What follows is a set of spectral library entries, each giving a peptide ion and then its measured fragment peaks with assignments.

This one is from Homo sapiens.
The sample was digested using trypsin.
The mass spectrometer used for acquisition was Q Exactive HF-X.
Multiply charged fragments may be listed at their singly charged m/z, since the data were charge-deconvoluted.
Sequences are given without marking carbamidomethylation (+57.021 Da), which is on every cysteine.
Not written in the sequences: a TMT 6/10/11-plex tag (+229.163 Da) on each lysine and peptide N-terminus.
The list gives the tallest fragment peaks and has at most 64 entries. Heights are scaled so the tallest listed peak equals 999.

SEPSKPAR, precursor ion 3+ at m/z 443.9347
102.055 → 22 (imm E)
110.071 → 73
112.087 → 47 (imm R-17)
115.087 → 20
116.071 → 34
136.076 → 34
141.103 → 37
149.045 → 34
157.109 → 23 (y1-18)
158.093 → 50 (y1-17)
167.056 → 56
169.098 → 46
173.150 → 23
175.119 → 314 (y1)
186.124 → 37
186.153 → 19
188.160 → 19
215.881 → 63
221.085 → 54
222.084 → 18
229.130 → 26 (y2-17)
229.167 → 17
230.171 → 425 (cleaved tag)
239.096 → 108
240.095 → 79
283.177 → 16
289.208 → 24 (a1)
299.062 → 17
300.062 → 28
313.244 → 21
317.203 → 72 (b1)
326.183 → 124 (y3-17)
343.210 → 81 (y3)
386.260 → 20
418.250 → 84 (a2)
428.236 → 17 (b2-18)
433.775 → 23 (y6-18^2)
446.246 → 240 (b2)
473.297 → 28
479.293 → 21
485.294 → 21 (b5-18^2)
514.356 → 16
577.824 → 20
647.359 → 52
727.428 → 54
730.436 → 43
867.524 → 35 (y6-17)
884.553 → 502 (y6)
959.594 → 228 (a5)
987.590 → 398 (b5)
1013.596 → 32 (y7)
1015.539 → 82
1019.564 → 51
1021.551 → 35
1084.644 → 17 (b6)
1100.628 → 88
1127.686 → 119 (a7)
1155.686 → 74 (b7)
1157.654 → 68
1172.667 → 999
1311.782 → 34
1329.791 → 926 (p)
1429.873 → 34
1586.994 → 85
P(correct): 99%

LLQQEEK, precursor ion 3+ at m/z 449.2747
101.071 → 264 (imm Q)
102.055 → 156 (imm E)
110.072 → 134
112.087 → 21
120.081 → 55
133.043 → 24
136.076 → 60
167.082 → 31
173.150 → 44
175.119 → 68
175.157 → 17
176.160 → 30
186.153 → 26
188.160 → 24
195.077 → 72
212.103 → 24
213.088 → 48
215.031 → 19
223.072 → 22
230.171 → 795 (cleaved tag)
240.099 → 70
241.083 → 121
244.158 → 40 (y2-18^2)
248.182 → 40
287.172 → 17
306.109 → 34
313.245 → 21
315.260 → 274 (a1)
324.120 → 37
330.271 → 26
331.255 → 19
342.271 → 34
343.255 → 999 (b1)
352.115 → 51
359.214 → 24
367.229 → 18
376.277 → 639 (y1)
386.261 → 30
428.345 → 123 (a2)
430.287 → 28
456.340 → 784 (b2)
463.309 → 21
473.330 → 44
473.366 → 233
487.309 → 164 (y2-18)
490.323 → 17
505.320 → 444 (y2)
527.262 → 21
529.357 → 26
556.404 → 78 (a3)
584.398 → 365 (b3)
598.341 → 116
601.426 → 38
616.352 → 79 (y3-18)
634.362 → 176 (y3)
667.436 → 17
684.462 → 21 (a4)
709.373 → 59
712.457 → 46 (b4)
744.410 → 43 (y4-18)
745.397 → 48 (y4-17)
762.422 → 32 (y4)
779.451 → 21
856.428 → 18
P(correct): 99%